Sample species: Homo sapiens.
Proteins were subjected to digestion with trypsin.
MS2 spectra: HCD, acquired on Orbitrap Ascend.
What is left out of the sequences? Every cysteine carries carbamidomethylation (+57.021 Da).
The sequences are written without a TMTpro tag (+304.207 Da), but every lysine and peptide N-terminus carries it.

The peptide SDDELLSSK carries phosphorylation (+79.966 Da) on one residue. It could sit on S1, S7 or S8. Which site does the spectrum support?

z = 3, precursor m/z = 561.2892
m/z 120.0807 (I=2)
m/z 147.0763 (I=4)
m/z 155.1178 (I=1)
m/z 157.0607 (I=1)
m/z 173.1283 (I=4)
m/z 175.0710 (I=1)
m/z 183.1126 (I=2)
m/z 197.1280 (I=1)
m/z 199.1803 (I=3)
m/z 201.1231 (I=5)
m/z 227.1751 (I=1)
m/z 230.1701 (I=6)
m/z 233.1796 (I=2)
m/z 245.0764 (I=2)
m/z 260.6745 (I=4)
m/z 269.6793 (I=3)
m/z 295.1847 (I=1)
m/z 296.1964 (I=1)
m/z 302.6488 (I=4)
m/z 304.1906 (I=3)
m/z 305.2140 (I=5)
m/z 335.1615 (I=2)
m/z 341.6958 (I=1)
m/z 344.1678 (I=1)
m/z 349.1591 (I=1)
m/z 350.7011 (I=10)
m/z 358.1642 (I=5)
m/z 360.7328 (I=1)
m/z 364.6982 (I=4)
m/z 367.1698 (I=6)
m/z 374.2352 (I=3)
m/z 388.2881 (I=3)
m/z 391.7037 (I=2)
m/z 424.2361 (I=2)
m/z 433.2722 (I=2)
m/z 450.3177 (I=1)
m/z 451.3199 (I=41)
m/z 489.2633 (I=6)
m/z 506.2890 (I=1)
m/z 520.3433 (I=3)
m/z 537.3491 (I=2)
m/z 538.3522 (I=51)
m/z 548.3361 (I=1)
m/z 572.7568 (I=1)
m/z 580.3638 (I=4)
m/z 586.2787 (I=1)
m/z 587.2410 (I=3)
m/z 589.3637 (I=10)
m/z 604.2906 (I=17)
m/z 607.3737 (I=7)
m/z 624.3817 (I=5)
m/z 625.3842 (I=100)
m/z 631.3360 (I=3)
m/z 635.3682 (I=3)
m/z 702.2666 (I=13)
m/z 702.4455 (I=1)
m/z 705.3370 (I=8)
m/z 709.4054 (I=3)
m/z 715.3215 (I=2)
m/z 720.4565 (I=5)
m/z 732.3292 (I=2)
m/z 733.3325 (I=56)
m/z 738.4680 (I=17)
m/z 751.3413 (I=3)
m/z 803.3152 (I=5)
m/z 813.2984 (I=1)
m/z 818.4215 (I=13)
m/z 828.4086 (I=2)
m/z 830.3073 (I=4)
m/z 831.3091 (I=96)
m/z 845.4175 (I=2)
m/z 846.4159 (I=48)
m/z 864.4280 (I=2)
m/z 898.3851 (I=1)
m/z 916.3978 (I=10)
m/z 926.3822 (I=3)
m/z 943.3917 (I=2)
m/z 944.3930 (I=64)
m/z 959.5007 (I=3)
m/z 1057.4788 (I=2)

The modified site is S1, giving S[Phospho]DDELLSSK. S1, not S7, is consistent with y3 at 625.3842, b4 at 831.3091 and b5 at 944.3930. y3 at 625.3842, b4 at 831.3091 and b5 at 944.3930 can be matched with the modification on S1, but not with it on S8.

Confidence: 99%
Assignments:
* 625.3842 = y3
* 831.3091 = b4
* 944.3930 = b5
* 733.3325 = b4-H3PO4
* 538.3522 = y2
* 846.4159 = b5-H3PO4
* 451.3199 = y1
* 604.2906 = b3-H3PO4
* 738.4680 = y4
* 702.2666 = b3
* 916.3978 = a5
* 607.3737 = y3-H2O
* 489.2633 = b2-H3PO4
* 201.1231 = internal LS
* 720.4565 = y4-H2O
* 803.3152 = a4
* 305.2140 = intact tag
* 173.1283 = internal LS-CO
* 147.0763 = internal SS-CO
* 260.6745 = y2-H2O++
* 269.6793 = y2++
* 959.5007 = b6-H3PO4
* 520.3433 = y2-H2O
* 199.1803 = internal LL-CO
* 587.2410 = b2
* 926.3822 = b5-H2O
* 304.1906 = y3-H2O++
* 1057.4788 = b6
* 245.0764 = internal DE
* 183.1126 = internal LS-H2O
* 175.0710 = internal SS
* 157.0607 = internal SS-H2O
* 227.1751 = internal LL
* 813.2984 = b4-H2O
* 360.7328 = y4-H2O++